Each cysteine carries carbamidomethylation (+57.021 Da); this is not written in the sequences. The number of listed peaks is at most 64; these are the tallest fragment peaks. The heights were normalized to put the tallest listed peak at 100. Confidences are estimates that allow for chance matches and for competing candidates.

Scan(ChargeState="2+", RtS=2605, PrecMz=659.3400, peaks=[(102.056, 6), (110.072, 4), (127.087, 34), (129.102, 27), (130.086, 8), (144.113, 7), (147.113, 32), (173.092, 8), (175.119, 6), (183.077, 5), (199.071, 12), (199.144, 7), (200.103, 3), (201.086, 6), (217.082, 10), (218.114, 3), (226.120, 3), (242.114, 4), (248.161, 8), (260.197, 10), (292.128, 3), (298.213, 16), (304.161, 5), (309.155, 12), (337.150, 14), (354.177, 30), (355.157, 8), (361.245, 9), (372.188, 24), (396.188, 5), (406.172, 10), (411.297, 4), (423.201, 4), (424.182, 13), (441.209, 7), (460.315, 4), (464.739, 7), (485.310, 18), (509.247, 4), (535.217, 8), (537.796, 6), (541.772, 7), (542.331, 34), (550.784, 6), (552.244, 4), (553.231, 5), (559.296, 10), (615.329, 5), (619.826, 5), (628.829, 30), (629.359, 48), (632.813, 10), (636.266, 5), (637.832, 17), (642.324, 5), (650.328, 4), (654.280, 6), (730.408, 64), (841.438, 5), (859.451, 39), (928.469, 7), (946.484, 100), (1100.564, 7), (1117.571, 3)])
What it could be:
  EAK[Carbamyl]SETSGPQIK	probable
Calculated mass: 1316.6572 Da
Error: +6.2 ppm
Intensity explained: 66%
Organism: Homo sapiens
Order not shown by the fragments: E1-A2, P9-Q10
Fragment ions: 102.056 is a1 | 129.102 is y1-H2O | 130.086 is y1-NH3 | 147.113 is y1 | 173.092 is a2 | 183.077 is b2-H2O | 199.071 is internal-SE-H2O | 201.086 is b2 | 217.082 is internal-SE | 226.120 is internal-PQ | 242.114 is internal-SGP | 260.197 is y2 | 354.177 is b3-H2O | 355.157 is b3-NH3 | 372.188 is b3 | 441.209 is b4-H2O | 464.739 is y9-H2O^2 | 485.310 is y4 | 542.331 is y5 | 550.784 is y10-NH3^2 | 559.296 is y10^2 | 629.359 is y6 | 650.328 is precursor-H2O^2 | 730.408 is y7 | 841.438 is y8-H2O | 859.451 is y8 | 928.469 is y9-H2O | 946.484 is y9 | 1100.564 is y10-NH3 | 1117.571 is y10

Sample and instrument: The sample under study is from Homo sapiens. Sample conditions: material: glioblastoma cell line cells. Spectra were acquired by HCD fragmentation.